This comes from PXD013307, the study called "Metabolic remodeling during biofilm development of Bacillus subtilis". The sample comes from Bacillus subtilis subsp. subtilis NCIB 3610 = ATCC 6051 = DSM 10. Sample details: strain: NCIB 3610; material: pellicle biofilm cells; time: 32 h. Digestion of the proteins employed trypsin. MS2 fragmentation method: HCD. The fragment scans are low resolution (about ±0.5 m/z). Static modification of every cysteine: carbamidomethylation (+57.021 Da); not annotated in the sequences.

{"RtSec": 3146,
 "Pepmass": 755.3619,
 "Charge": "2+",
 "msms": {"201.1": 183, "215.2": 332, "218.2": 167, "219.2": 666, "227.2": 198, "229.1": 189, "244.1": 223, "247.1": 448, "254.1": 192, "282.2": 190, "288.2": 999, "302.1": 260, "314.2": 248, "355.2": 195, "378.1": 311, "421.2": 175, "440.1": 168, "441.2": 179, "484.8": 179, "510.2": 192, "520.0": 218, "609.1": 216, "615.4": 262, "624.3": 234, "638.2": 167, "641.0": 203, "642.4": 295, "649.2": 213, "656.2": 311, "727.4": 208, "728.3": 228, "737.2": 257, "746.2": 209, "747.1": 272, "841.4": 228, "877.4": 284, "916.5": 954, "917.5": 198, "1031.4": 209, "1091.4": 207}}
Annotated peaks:
- 916.5: y8
- 1031.4: y9
- 247.1: b2
- 378.1: b3
- 229.1: b2-H2O
- 219.2: a2
- 746.2: precursor-H2O 2+
- 917.5: y8 isotope
Putative peptide: M[Oxidation]VMTDPIADMLTR [fairly high, 90%]
Modified residues: oxidation on M1; Chemical formula: C62H108N16O21S3; Monoisotopic mass: 1508.7037 Da; Intensity explained: 29%; Cleavages seen: 4 of 12; Source protein: Small ribosomal subunit protein uS8 (rpsH, P12879); Species: Bacillus subtilis; Precursor neutral mass: 1508.709 Da